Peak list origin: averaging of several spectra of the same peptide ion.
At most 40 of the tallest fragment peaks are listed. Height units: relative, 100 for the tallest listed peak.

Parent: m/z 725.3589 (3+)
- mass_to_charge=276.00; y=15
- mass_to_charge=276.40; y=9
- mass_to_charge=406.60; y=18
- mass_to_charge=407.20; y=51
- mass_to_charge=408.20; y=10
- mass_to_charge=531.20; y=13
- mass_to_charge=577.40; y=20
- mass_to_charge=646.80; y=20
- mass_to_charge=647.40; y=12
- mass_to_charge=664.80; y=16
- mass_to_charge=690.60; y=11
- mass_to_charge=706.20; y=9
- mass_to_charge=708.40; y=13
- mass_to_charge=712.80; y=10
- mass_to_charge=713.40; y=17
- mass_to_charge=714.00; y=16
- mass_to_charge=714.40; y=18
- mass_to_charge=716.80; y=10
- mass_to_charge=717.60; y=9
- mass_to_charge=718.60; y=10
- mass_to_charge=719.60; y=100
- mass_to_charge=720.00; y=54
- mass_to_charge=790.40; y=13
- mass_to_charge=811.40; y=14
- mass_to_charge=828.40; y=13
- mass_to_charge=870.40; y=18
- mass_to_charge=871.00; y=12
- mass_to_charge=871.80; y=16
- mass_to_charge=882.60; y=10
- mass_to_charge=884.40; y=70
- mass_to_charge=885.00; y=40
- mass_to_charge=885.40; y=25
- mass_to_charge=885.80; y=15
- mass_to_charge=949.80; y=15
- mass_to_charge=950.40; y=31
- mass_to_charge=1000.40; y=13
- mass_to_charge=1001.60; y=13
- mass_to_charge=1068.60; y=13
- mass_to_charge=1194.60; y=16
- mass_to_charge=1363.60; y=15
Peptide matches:
1. FGVQVTDSPYVVASM[+15.9949]GIMTR [very likely, 90%]
Modified residues: oxidation on M15 | Molecular formula: C95H152N24O30S2 | Residues the ladder does not order: F1-Q4, T6-D7, S8-V12, S14-M15, G16-I17
Peak assignments:
- mass_to_charge=276.00; y=15; ion=y2 or a3
- mass_to_charge=276.40; y=9; ion=?
- mass_to_charge=406.60; y=18; ion=?
- mass_to_charge=407.20; y=51; ion=y3
- mass_to_charge=408.20; y=10; ion=y3 13C
- mass_to_charge=531.20; y=13; ion=b5
- mass_to_charge=577.40; y=20; ion=y5
- mass_to_charge=646.80; y=20; ion=b12 2+
- mass_to_charge=647.40; y=12; ion=?
- mass_to_charge=664.80; y=16; ion=?
- mass_to_charge=690.60; y=11; ion=?
- mass_to_charge=706.20; y=9; ion=?
- mass_to_charge=708.40; y=13; ion=?
- mass_to_charge=712.80; y=10; ion=?
- mass_to_charge=713.40; y=17; ion=?
- mass_to_charge=714.00; y=16; ion=?
- mass_to_charge=714.40; y=18; ion=y13 2+
- mass_to_charge=716.80; y=10; ion=b14-H2O 2+
- mass_to_charge=717.60; y=9; ion=?
- mass_to_charge=718.60; y=10; ion=?
- mass_to_charge=719.60; y=100; ion=p-H2O 3+
- mass_to_charge=720.00; y=54; ion=?
- mass_to_charge=790.40; y=13; ion=b15-H2O 2+
- mass_to_charge=811.40; y=14; ion=y7
- mass_to_charge=828.40; y=13; ion=?
- mass_to_charge=870.40; y=18; ion=?
- mass_to_charge=871.00; y=12; ion=?
- mass_to_charge=871.80; y=16; ion=y16 2+
- mass_to_charge=882.60; y=10; ion=y8
- mass_to_charge=884.40; y=70; ion=b17 2+
- mass_to_charge=885.00; y=40; ion=?
- mass_to_charge=885.40; y=25; ion=?
- mass_to_charge=885.80; y=15; ion=?
- mass_to_charge=949.80; y=15; ion=?
- mass_to_charge=950.40; y=31; ion=b18 2+
- mass_to_charge=1000.40; y=13; ion=b19 2+
- mass_to_charge=1001.60; y=13; ion=?
- mass_to_charge=1068.60; y=13; ion=?
- mass_to_charge=1194.60; y=16; ion=?
- mass_to_charge=1363.60; y=15; ion=b13

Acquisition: Sample: Danio rerio. The experiment used CID for fragmentation. Fragment m/z values are accurate only to about 0.5.